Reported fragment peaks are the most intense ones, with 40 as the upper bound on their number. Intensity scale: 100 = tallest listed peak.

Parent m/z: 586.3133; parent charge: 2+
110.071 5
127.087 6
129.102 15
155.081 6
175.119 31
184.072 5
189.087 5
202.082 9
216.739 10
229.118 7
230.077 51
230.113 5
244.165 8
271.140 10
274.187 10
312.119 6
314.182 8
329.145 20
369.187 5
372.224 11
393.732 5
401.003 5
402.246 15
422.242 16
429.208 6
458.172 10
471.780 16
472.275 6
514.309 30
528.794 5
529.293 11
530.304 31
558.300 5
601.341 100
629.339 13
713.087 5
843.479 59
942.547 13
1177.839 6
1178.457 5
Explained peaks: 175.119 is y1 | 202.082 is a2 | 230.077 is b2 | 274.187 is y2 | 312.119 is b3-NH3 | 314.182 is int. K(gg)A | 329.145 is b3 | 402.246 is y3 | 422.242 is y6++ | 471.780 is y7++ | 529.293 is y8++ | 530.304 is y4 | 601.341 is y5 | 843.479 is y6 | 942.547 is y7
What it could be:
  NDVK(gg)AQQVR [0.99]
Modified residues: a diglycine remnant of ubiquitin on K4
Chemical formula: C47H82N18O17
Precursor error: +1.3 ppm
Matched intensity: 67%
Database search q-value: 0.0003
Protein match: Mrna export factor elf1 (A0A0F7SXJ0)
Protein positions: 1049-1057
Organism: Phaffia rhodozyma
Observed mass: 1170.612 Da

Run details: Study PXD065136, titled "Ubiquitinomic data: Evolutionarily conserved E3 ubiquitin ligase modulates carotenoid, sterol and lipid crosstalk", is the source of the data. The sample is from Phaffia rhodozyma. Conditions of this sample: strain: CBS 6938; material: cells; time: 12 h culture; extract: K-ε-GG ubiquitin remnant peptide enrichment. Digested with trypsin. MS/MS on Q Exactive HF-X, fragmentation by HCD.